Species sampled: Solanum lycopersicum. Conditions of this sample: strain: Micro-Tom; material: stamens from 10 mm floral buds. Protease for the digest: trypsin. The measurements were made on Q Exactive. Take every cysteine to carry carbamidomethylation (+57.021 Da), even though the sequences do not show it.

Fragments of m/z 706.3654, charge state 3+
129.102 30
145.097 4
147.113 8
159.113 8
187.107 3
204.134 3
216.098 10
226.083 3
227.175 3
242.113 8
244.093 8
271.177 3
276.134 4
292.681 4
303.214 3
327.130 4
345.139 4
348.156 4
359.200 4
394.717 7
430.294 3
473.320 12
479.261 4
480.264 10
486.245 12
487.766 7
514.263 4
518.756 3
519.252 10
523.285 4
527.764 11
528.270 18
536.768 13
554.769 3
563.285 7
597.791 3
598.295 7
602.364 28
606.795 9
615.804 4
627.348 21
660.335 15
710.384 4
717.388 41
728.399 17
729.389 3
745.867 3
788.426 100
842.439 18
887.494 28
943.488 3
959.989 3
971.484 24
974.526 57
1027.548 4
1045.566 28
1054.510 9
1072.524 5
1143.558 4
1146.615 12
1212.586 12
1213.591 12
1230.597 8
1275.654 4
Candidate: KAAQEVTNETASVADEAVRK
Estimated confidence: secure, 99%
Lower-ranked matches: nothing close
Chemical formula: C87H149N27O34
Intensity explained: 85%
Bonds covered: 14 of 19
Taxon: Solanum lycopersicum
Observed mass: 2116.074 Da
Assigned peaks:
129.102 y1-H2O
147.113 y1
159.113 SV-CO internal
187.107 SV internal
216.098 TN internal
226.083 NE-H2O internal
244.093 NE internal
271.177 b3
292.681 y5-H2O^2
303.214 y2
327.130 TNE-H2O internal
345.139 TNE internal
359.200 y6^2
394.717 y7^2
473.320 y4
486.245 b9^2
487.766 y9^2
523.285 y10^2
527.764 b10-H2O^2
536.768 b10^2
563.285 b11-H2O^2
602.364 y5
606.795 b12-H2O^2
615.804 b12^2
627.348 b6
710.384 b7-H2O
717.388 y6
728.399 b7
745.867 y14^2
788.426 y7
842.439 b8
887.494 y8
943.488 a9
971.484 b9
974.526 y9
1027.548 y10-H2O
1045.566 y10
1054.510 b10-H2O
1072.524 b10
1143.558 b11
1146.615 y11
1212.586 b12-H2O
1213.591 b12-H2O iso1
1230.597 b12
1275.654 y12